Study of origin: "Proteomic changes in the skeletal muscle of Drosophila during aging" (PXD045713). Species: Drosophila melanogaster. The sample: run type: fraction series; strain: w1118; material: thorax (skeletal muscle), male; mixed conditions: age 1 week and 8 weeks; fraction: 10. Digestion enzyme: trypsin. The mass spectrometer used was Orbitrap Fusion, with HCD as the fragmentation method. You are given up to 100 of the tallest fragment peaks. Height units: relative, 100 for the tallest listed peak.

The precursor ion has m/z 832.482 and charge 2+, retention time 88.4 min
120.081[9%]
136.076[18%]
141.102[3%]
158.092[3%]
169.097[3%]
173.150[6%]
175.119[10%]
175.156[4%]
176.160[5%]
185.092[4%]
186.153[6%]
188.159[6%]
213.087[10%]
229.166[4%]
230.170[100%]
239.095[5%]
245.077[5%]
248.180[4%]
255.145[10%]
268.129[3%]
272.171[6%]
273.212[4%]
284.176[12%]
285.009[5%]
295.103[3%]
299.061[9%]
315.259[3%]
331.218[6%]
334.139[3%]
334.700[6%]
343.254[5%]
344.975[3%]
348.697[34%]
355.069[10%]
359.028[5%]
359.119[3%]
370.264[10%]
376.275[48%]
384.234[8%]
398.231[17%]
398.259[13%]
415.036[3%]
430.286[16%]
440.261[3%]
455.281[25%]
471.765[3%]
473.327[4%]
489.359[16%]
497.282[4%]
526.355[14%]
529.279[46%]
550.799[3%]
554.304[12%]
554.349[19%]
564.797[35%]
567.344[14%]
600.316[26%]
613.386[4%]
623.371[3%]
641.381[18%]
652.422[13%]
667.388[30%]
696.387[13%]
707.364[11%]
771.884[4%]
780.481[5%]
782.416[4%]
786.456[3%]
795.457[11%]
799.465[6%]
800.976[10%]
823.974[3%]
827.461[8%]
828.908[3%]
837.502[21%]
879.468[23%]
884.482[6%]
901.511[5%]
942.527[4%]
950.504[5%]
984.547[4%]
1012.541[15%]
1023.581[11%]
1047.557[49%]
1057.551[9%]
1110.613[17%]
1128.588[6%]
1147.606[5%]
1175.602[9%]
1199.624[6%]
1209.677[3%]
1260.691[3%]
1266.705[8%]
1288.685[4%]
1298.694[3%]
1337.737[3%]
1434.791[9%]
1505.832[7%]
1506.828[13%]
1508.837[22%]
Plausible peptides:
1. (tmt)-PAGVSWGQYLK(tmt)	0.99
Modifications: a TMT 6/10/11-plex tag on the N-terminus and a TMT 6/10/11-plex tag on K11
Theoretical neutral mass: 1662.9499 Da
Share of listed intensity explained: 39%
Backbone bonds with an ion: 10 of 10
Protein match: Ubiquinol-cytochrome c reductase complex assembly factor 6 (sloth2, B7Z0X7)
Protein positions: 2-12
Residues whose order the peaks leave open: none
Annotation:
* 136.076 = Imm-Y
* 230.170 = tag ion
* 370.264 = a2
* 376.275 = y1
* 398.259 = b2
* 455.281 = b3
* 489.359 = y2
* 526.355 = a4
* 554.349 = b4
* 613.386 = a5
* 623.371 = b5-H2O
* 641.381 = b5
* 652.422 = y3
* 780.481 = y4
* 799.465 = a6
* 823.974 = parent-NH3^2+
* 827.461 = b6
* 837.502 = y5
* 884.482 = b7
* 984.547 = a8
* 1012.541 = b8
* 1023.581 = y6
* 1110.613 = y7
* 1147.606 = a9
* 1175.602 = b9
* 1209.677 = y8
* 1260.691 = a10
* 1266.705 = y9
* 1288.685 = b10
* 1337.737 = y10